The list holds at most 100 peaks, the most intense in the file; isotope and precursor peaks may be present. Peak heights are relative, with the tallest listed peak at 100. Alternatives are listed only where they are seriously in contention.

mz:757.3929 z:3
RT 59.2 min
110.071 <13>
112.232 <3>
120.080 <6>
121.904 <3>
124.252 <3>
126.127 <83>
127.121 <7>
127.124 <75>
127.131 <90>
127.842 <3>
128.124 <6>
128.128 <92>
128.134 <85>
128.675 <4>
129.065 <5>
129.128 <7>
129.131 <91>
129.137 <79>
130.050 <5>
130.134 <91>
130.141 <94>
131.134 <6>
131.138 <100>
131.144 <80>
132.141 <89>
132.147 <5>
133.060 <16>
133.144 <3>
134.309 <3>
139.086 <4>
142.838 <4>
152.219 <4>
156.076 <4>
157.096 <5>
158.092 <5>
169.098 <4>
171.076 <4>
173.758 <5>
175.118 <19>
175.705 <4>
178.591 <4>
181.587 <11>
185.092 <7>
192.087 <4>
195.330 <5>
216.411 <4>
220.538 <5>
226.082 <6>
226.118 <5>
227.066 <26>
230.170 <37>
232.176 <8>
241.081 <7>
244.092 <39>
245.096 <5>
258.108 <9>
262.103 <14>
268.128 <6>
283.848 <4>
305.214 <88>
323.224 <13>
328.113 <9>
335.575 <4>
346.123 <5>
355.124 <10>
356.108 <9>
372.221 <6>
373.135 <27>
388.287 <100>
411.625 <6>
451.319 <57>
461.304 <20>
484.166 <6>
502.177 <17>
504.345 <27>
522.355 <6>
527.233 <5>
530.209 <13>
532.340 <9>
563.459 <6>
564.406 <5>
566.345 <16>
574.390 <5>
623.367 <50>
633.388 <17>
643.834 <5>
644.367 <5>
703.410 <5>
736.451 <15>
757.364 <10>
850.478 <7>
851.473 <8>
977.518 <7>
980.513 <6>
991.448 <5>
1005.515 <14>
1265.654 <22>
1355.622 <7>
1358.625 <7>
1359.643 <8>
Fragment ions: 451.32: y_1, 566.35: y_2, 623.37: y_3, 736.45: y_4, 851.47: y_5, 980.51: y_6, 1265.65: y_9, 373.14: b_3, 502.18: b_4, 1005.52: b_6, 227.07: b_2-H2O, 355.12: b_3-H2O, 356.11: b_3-NH3, 484.17: b_4-H2O, 977.52: a_6, 328.11: int(TED-H2O), 346.12: int(TED), 530.21: int(PSTED), 633.39: int(EAK(+304.21)), 305.21: intact tag, 126.13: tag reporter, 127.12: tag reporter, 127.12: tag reporter, 127.13: tag reporter, 128.12: tag reporter, 128.13: tag reporter, 128.13: tag reporter, 129.13: tag reporter, 129.13: tag reporter, 129.14: tag reporter, 130.13: tag reporter, 130.14: tag reporter, 131.13: tag reporter, 131.14: tag reporter, 131.14: tag reporter, 132.14: tag reporter, 132.15: tag reporter, 133.14: tag reporter
Interpretation: (+42.01)-SDQEAK(+304.21)PSTEDLGDK(+304.21)
Posterior probability: 99%
Modified residues: acetylation on the N-terminus, a TMTpro tag on K6 and a TMTpro tag on K15
Elemental formula: C83[13C]14H158N20[15N]4O37
Precursor mass error: -0.1 ppm

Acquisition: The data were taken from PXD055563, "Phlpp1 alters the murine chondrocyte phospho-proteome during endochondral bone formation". The sample comes from Mus musculus. Experimental condition: material: chondrocytes; extract: total protein (unenriched); fraction: 09. Cleaved with trypsin. The experiment used Orbitrap Fusion Lumos as its mass spectrometer.